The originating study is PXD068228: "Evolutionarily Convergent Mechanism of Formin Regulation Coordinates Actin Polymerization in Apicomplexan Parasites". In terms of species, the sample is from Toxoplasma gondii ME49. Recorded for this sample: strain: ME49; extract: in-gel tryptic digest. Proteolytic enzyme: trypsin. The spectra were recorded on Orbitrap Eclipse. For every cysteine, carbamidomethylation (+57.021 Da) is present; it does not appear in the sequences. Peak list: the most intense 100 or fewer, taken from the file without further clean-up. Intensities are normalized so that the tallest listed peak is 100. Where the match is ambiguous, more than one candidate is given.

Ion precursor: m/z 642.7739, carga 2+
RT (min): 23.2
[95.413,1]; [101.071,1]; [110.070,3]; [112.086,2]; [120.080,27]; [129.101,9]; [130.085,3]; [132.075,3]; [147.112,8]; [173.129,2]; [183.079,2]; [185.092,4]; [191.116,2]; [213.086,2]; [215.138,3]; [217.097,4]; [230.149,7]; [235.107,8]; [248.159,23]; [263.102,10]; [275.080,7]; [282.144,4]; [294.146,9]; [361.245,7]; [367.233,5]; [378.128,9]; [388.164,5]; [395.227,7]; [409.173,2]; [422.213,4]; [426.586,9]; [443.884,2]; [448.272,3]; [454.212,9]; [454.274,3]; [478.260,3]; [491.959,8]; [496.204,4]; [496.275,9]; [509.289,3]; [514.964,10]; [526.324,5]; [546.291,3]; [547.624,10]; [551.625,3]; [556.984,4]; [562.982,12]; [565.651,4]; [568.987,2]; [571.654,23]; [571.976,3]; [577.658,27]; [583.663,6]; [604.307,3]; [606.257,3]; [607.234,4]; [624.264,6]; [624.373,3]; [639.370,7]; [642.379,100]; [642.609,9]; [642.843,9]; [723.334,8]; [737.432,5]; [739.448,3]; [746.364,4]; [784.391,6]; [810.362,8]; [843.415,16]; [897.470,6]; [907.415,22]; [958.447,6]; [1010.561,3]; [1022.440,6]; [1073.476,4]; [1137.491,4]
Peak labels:
y1	147.112
y2	294.146
y3	409.173
y4	496.204
y5	624.264
y6	723.334
y7	810.362
y8	907.415
y8^2+	454.212
y9	1022.440
b2	263.102
b3	378.128
y1-18	129.101
y1-17	130.085
y2-64	230.149
y5-18	606.257
y5-17	607.234
y7-64	746.364
y8-64	843.415
y8-64^2+	422.213
y9-64	958.447
y10-64	1073.476
a2	235.107
imm Q	101.071
imm F	120.080
Best hit: FDDPSVQSDM[Oxidation]K (99%)
Modified residues: oxidation on M10
Formula: C53H81N13O22S
Error: -0.6 ppm
From protein: Heat shock protein HSP70 (HSP70, A0A125YXI9)
Protein positions: 78-88
Order not shown by the fragments: F1-D2